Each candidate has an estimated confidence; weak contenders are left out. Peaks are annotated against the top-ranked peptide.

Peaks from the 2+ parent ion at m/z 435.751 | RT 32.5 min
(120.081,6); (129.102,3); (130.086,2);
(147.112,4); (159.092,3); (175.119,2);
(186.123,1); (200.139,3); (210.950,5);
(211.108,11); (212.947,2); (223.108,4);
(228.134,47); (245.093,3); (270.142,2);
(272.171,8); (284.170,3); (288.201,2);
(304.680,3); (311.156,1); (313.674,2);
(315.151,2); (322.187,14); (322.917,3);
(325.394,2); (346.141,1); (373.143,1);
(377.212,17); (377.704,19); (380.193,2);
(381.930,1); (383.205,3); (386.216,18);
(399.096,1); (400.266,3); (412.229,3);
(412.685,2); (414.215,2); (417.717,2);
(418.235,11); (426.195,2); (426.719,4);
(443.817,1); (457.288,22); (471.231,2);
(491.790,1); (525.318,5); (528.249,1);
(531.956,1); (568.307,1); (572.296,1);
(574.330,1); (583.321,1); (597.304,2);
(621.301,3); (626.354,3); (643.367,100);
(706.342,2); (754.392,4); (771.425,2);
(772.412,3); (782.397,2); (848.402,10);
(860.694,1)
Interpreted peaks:
159.092,W immonium
175.119,y1
186.123,int(GK)
200.139,a2
211.108,b2-NH3
228.134,b2
272.171,y2
313.674,y5-NH3^2
322.187,y5^2
377.704,y6-NH3^2
386.216,y6^2
400.266,y3
414.215,b3
457.288,y4
471.231,b4
643.367,y5
754.392,y6-NH3
771.425,y6
Peptide matches:
1) VQWGKPR, 99%
Modified residues: none
Bond coverage: 6 of 6
Organism: Schizosaccharomyces pombe
Neutral mass: 869.487 Da

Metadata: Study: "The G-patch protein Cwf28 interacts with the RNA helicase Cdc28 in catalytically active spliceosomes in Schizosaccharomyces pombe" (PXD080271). The sample under study is from Schizosaccharomyces pombe. The proteins were cleaved with trypsin. Setup: LTQ Orbitrap Elite, HCD.